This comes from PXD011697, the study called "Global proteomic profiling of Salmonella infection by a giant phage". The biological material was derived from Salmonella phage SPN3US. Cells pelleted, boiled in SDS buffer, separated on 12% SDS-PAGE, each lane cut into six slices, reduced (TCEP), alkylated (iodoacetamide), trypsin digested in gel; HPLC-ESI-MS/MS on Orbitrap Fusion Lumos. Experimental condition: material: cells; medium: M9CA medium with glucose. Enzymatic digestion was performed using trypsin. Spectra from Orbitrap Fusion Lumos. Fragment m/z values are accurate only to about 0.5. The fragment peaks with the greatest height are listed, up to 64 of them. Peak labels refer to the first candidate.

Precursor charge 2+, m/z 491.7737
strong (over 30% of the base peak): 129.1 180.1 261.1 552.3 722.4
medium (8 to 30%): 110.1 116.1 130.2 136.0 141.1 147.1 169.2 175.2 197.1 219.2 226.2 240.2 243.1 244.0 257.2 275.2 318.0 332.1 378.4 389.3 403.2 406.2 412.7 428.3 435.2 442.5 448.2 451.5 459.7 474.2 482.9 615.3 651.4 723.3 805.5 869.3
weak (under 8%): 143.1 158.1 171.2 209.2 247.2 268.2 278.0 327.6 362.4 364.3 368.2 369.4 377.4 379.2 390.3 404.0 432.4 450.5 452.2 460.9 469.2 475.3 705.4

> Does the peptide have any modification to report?
Yes, modified as follows: oxidation on M2.

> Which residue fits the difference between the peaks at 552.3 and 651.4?
Observed 99.1, residue mass 99.1, matched to valine (V).

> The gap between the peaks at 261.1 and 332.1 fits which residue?
The observed gap, 71.0, agrees with the residue mass of alanine (A), 71.0.

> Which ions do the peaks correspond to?
147.1  y1
275.2  y2
389.3  y3
552.3  y4
651.4  y5
722.4  y6
869.3  y7
435.2  y7^2
261.1  b2
332.1  b3
129.1  y1-H2O
257.2  y2-H2O
705.4  y6-NH3
243.1  b2-H2O
482.9  parent-H2O^2
136.0  imm(Y)
390.3  y3 iso1
723.3  y6 iso1

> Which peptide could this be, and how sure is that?
- LM[Oxidation]AVYNKK, probability 99%

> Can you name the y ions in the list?
y1, y2, y3, y4, y5, y6 and y7.